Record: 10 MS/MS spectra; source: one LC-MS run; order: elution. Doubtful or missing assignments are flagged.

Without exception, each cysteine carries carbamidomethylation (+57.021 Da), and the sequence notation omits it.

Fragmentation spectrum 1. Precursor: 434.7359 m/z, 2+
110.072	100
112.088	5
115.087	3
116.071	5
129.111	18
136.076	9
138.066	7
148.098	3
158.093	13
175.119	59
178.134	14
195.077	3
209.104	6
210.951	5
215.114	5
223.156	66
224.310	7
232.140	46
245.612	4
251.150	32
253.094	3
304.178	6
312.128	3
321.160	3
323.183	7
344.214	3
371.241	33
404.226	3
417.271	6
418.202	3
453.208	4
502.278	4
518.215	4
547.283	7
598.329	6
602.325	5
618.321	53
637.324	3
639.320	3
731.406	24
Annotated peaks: {"y(1) +R": 175.12, "y(2) +G": 232.14, "y(5) +SID": 547.28, "y(6) +A": 618.32, "y(7) +I": 731.41, "b(2) +HI": 251.15, "b(6)": 637.32, "y(1)-NH3": 158.09, "y(2)-NH3": 215.11, "b(3)-H2O": 304.18, "a(2)": 223.16, "imm H": 110.07, "imm R-NH3": 112.09}
Proposed sequence: HIASIDGR (prob. 0.99)

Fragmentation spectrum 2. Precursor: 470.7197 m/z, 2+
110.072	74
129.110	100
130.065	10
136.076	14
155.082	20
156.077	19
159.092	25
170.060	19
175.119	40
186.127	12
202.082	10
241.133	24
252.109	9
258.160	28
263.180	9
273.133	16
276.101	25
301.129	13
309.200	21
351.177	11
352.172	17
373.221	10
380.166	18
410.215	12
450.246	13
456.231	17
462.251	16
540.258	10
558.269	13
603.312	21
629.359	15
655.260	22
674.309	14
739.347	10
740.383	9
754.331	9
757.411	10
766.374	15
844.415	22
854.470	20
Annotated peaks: {"y(1) +R": 175.12, "y(4) +GMV": 462.25, "y(6) +NY": 739.35, "b(2) +SN": 202.08, "imm Y": 136.08}
Proposed sequence: SNNYGMVR (prob. 0.35)

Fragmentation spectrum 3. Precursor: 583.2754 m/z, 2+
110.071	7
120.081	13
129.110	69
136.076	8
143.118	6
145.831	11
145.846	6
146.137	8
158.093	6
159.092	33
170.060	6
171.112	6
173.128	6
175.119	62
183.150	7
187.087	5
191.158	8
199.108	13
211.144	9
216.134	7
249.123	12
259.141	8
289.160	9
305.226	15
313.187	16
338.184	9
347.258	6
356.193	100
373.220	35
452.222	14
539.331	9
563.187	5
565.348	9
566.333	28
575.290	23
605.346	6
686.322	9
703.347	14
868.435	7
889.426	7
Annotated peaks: {"y(1) +R": 175.12, "y(2) +N": 289.16, "y(5) +GQT": 575.29, "y(6) +Q": 703.35, "y(7) +W": 889.43, "y(1)-NH3": 158.09, "y(6)-NH3": 686.32, "a(2)": 249.12, "imm F": 120.08, "imm W": 159.09}
Proposed sequence: EFWQGQTNR (prob. 0.99)

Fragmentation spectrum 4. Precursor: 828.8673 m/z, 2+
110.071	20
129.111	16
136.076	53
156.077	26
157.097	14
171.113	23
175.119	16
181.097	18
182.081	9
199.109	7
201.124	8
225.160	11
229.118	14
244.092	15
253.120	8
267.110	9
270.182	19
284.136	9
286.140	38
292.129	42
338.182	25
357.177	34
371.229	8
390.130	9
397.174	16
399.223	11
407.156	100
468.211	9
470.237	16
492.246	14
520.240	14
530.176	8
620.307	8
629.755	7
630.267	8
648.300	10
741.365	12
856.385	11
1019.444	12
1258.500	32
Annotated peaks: {"y(1) +H": 156.08, "y(2) +Q": 284.14, "y(4) +SV": 470.24, "y(11)": 1258.50, "y(11)^2+": 629.76, "b(2) +LG": 171.11, "b(3) +V": 270.18, "b(4) +E": 399.22, "y(2)-NH3": 267.11, "a(4)": 371.23, "int. GVE": 286.14, "int. PSDDD": 530.18, "imm H": 110.07}
Proposed sequence: LGVEPSDDDCVSVQH (prob. 0.85)

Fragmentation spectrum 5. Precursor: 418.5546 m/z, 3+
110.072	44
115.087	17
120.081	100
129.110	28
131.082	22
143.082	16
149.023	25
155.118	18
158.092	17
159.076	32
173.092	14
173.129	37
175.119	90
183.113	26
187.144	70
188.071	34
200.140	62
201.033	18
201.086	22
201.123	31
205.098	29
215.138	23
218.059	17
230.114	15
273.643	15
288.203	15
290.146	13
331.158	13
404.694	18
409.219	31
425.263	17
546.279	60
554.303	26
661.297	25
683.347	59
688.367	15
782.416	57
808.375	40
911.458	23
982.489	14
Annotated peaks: {"y(1) +R": 175.12, "y(2) +L": 288.20, "y(3) +H": 425.26, "y(4) +E": 554.30, "y(5) +E": 683.35, "y(6) +V": 782.42, "y(7) +E": 911.46, "y(8) +A": 982.49, "b(2) +LS": 201.12, "y(1)-NH3": 158.09, "b(2)-H2O": 183.11, "a(2)": 173.13, "int. SAA": 230.11, "imm H": 110.07}
Proposed sequence: LSAAEVEEHLR (prob. 0.99)

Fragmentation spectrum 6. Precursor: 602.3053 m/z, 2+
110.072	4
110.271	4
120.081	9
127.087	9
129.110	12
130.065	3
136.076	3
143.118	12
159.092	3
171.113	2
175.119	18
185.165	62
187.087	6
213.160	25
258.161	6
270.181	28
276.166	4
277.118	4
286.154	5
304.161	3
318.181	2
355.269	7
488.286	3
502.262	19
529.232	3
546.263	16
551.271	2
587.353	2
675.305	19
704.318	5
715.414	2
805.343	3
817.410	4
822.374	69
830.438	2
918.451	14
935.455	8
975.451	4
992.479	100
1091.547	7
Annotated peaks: {"y(1) +R": 175.12, "y(2) +T": 276.17, "y(4) +PE": 502.26, "y(6) +SD": 704.32, "y(7) +L": 817.41, "y(8) +T": 918.45, "b(2) +VW": 286.15, "a(2)": 258.16, "imm W": 159.09}
Proposed sequence: VWTLSDPETR (prob. 0.99)

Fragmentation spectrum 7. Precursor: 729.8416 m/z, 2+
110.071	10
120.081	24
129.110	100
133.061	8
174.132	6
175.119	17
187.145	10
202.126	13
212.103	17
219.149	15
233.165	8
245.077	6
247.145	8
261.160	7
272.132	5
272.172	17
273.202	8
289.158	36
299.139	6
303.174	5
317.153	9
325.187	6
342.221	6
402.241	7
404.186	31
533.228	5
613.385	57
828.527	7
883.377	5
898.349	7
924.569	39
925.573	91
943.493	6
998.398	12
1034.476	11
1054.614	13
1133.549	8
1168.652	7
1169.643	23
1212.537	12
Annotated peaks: {"y(1) +R": 175.12, "y(7)": 883.38, "y(8) +D": 998.40, "y(10) +TL": 1212.54, "b(2) +FV": 247.15, "a(2)": 219.15, "imm F": 120.08}
Proposed sequence: FVTLDETEEGYR (prob. 0.65)

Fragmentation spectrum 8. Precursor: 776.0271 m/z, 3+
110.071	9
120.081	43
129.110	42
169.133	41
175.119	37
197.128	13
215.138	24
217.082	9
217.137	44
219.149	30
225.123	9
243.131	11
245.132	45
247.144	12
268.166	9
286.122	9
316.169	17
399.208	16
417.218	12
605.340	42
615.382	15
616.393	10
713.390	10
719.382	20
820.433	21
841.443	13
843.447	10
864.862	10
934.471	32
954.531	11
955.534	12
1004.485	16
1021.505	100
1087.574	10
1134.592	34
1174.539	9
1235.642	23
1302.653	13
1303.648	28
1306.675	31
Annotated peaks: nothing assigned
Proposed sequence: unknown

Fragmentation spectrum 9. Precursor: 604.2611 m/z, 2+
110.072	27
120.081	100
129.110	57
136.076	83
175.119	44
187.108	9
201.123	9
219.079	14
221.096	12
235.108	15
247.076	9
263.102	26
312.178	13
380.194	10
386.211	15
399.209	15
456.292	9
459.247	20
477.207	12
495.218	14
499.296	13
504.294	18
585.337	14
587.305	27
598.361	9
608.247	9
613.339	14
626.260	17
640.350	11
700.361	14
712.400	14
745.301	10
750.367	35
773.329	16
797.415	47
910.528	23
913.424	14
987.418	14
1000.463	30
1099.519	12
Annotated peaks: {"y(2) +MA": 221.10, "b(3) +ELH": 380.19, "b(4) +D": 495.22, "b(5) +M": 626.26, "b(6) +F": 773.33, "b(8) +VD": 987.42, "b(4)-H2O": 477.21, "b(5)-H2O": 608.25, "imm H": 110.07, "imm F": 120.08}
Proposed sequence: ELHDMFVDMA (prob. 0.85)

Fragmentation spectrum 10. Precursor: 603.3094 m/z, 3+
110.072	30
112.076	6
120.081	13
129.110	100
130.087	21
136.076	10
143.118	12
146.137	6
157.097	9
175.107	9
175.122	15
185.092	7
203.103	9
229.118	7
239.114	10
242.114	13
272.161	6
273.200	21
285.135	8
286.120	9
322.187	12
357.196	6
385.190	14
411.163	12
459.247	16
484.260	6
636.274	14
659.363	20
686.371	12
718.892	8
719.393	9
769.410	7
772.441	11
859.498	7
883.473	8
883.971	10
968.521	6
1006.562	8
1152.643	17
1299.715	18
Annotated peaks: {"y(5)": 659.36, "y(6) +I": 772.44, "b(2) +HT": 239.11, "b(4) +GD": 411.16, "b(6) +PQ": 636.27, "imm H": 110.07}
Proposed sequence: HTGDPQLDTAIGQWLR (prob. 0.90)

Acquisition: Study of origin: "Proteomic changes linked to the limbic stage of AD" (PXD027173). Species sampled: Homo sapiens. Sample details: material: brain tissue, entorhinal cortex; clinical group: Alzheimer's disease (Braak stage III-IV); extract: NAS-d3 chemical acetylation, unenriched peptides (global proteome and acetylome). The digesting enzyme was trypsin. Acquisition details: instrument Q Exactive HF, fragmentation HCD.